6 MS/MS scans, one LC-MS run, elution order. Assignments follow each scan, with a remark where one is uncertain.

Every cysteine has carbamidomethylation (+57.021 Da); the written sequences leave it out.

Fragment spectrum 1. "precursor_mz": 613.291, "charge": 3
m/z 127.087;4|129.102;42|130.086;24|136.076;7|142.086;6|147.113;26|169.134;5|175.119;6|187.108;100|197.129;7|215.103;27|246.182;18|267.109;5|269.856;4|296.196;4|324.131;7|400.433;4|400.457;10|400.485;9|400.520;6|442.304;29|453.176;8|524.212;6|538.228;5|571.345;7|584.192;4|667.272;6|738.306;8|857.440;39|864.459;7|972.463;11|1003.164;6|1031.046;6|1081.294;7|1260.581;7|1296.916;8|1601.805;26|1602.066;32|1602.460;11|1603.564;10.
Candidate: DVADHEAKN[Deamidated]GNDEPVVK
P(correct): 90%
Monoisotopic mass: 1836.8490 Da
Measured neutral mass: 1836.851 Da
Peak assignments: 129.102 -> y1-H2O; 130.086 -> y1-NH3; 147.113 -> y1; 169.134 -> int. PV-CO; 187.108 -> a2; 197.129 -> int. PV; 215.103 -> b2; 246.182 -> y2; 267.109 -> int. HE; 296.196 -> int. PVV; 324.131 -> int. ADH; 442.304 -> y4; 453.176 -> int. ADHE; 538.228 -> b5; 571.345 -> y5; 667.272 -> b6; 738.306 -> b7; 857.440 -> y8; 972.463 -> y9

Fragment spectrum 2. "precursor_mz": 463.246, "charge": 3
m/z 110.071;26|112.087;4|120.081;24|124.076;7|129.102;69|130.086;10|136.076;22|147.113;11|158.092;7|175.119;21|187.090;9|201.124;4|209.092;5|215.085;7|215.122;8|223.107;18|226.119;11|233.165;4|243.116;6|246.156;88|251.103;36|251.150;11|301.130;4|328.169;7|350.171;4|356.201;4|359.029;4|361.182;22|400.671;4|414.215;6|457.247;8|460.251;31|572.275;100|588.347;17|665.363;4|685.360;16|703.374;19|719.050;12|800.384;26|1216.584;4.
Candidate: M[Oxidation]LLT[Dehydrated]DIDKVDAR
P(correct): 25%
Alternatives: M[Oxidation]LLTD[Dehydrated]IDKVDAR (20%); M[Oxidation]LLTDID[Dehydrated]KVDAR (15%); another sequence or form (40%)
Measured neutral mass: 1386.716 Da
Peak assignments (best match): 112.087 -> immonium R-NH3; 158.092 -> y1-NH3; 175.119 -> y1; 243.116 -> b2-H2O; 246.156 -> y2; 356.201 -> b3-H2O; 361.182 -> y3; 457.247 -> b4; 460.251 -> y4; 572.275 -> b5; 588.347 -> y5; 685.360 -> b6; 703.374 -> y6; 800.384 -> b7

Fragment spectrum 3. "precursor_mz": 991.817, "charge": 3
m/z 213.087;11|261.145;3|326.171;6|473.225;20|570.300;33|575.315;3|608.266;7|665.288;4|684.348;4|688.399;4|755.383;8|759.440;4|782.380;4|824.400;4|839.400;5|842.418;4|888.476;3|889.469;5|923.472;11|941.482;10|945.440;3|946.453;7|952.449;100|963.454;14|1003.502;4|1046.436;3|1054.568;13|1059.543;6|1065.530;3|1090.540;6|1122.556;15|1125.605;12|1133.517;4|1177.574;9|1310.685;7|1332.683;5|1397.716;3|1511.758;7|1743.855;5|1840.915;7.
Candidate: GLQGPP[Oxidation]GPGGEP[Oxidation]GPP[Oxidation]GPSGPLGIP[Oxidation]GPDGPSGPR
P(correct): 20%
Alternatives: GLQGPPGP[Oxidation]GGEP[Oxidation]GPP[Oxidation]GPSGPLGIP[Oxidation]GPDGPSGPR (20%); another sequence or form (60%)
Measured neutral mass: 2972.429 Da
Peak assignments (best match): 213.087 -> int. PD; 570.300 -> y6; 782.380 -> y8; 839.400 -> y9; 945.440 -> b11-H2O; 952.449 -> y10; 963.454 -> b11; 1065.530 -> y11; 1122.556 -> y12; 1133.517 -> b13; 1332.683 -> y14; 1743.855 -> y19; 1840.915 -> y20

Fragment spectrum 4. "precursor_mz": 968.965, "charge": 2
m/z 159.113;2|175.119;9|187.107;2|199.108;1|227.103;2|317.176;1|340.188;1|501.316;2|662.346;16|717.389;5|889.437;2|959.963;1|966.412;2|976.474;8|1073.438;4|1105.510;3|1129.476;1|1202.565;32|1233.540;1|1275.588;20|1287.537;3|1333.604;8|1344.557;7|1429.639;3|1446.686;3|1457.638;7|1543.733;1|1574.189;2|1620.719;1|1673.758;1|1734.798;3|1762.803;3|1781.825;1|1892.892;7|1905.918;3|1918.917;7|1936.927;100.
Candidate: SVIGSTVFYPSDAVSTER with a sodium ion in place of a proton (+21.982 Da) (unlocalised)
P(correct): 35%
Alternatives: another sequence or form (65%)
Measured neutral mass: 1935.915 Da
Peak assignments: 159.113 -> a2; 175.119 -> y1; 187.107 -> b2; 662.346 -> y6; 959.963 -> precursor-H2O^2; 966.412 -> y9-NH3; 1129.476 -> y10-NH3; 1275.588 -> b12; 1620.719 -> y15-NH3; 1762.803 -> b17; 1936.927 -> precursor

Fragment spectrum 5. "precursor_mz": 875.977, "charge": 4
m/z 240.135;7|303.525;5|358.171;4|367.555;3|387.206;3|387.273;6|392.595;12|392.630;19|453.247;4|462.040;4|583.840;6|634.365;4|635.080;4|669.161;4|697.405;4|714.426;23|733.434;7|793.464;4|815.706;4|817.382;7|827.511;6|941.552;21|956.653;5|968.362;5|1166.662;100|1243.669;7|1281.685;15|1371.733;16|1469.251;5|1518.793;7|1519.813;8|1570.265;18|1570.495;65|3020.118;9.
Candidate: VIQSTRPNAYLQFPAAYWIDPQNIQAQLVR
P(correct): 90%
Monoisotopic mass: 3499.8365 Da
Taxon: Schistosoma mansoni
Measured neutral mass: 3499.879 Da
Peak assignments: 240.135 -> int. PAA; 387.273 -> y3; 453.247 -> int. PQNI; 583.840 -> y10^2; 697.405 -> y6-NH3; 714.426 -> y6; 827.511 -> y7; 941.552 -> y8; 1166.662 -> y10; 1243.669 -> b11; 1281.685 -> y11; 1371.733 -> b12; 1518.793 -> b13

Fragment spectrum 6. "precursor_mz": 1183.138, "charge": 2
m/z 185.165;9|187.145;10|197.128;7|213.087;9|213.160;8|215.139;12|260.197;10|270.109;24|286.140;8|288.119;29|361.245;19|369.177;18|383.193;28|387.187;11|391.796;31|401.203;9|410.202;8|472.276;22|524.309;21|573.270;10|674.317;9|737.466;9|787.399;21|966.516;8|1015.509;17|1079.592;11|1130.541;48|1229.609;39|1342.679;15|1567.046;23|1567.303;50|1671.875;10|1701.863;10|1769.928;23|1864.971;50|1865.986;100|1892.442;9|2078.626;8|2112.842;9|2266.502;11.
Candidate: unidentified
Measured neutral mass: 2364.261 Da

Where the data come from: Organism: Schistosoma mansoni. Sample details: material: esophageal fragment; time: adult, 45 days after mouse infection. enzyme=trypsin.